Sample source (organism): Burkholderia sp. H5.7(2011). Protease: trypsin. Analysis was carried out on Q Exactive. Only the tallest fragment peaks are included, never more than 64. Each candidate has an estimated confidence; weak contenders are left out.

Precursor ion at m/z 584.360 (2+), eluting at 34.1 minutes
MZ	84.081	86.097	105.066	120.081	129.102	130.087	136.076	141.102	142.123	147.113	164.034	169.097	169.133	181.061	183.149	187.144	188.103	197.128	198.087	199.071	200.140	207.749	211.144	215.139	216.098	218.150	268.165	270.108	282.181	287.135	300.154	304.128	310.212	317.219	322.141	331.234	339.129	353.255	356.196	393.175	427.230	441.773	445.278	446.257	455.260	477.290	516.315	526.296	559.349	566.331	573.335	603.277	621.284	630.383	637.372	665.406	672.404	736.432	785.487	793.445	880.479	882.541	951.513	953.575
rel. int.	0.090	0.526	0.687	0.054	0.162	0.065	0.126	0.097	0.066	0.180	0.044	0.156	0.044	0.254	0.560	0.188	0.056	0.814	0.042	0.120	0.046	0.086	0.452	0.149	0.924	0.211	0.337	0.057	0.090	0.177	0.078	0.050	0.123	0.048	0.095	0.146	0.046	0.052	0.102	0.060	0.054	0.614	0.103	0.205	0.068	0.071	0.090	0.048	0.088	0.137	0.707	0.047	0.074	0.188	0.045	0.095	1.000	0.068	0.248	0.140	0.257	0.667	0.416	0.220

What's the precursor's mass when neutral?
That works out to 1166.705 Da: (m/z − 1.00728) × 2.

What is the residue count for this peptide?
13 residues.

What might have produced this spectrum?
LTAPIVGAGAVAK
Posterior probability: 0.99

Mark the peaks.
imm. K-NH3 at 84.081; imm. L/I at 86.097; y1-H2O at 129.102; y1-NH3 at 130.087; internal AP-CO at 141.102; y1 at 147.113; internal AP at 169.097; internal PI-CO at 183.149; a2 at 187.144; b2-H2O at 197.128; y2-H2O at 200.140; internal PI at 211.144; b2 at 215.139; y2 at 218.150; b3-H2O at 268.165; internal API at 282.181; internal PIV at 310.212; y3 at 317.219; y10²⁺ at 441.773; y5 at 445.278; y11²⁺ at 477.290; y6 at 516.315; y7 at 573.335; y8 at 672.404; y9 at 785.487; y10 at 882.541; y11 at 953.575

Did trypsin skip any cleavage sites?
Zero.

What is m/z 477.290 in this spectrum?
Assignment for m/z 477.290: y11²⁺, i.e. the last 11 residues (APIVGAGAVAK), charge 2+.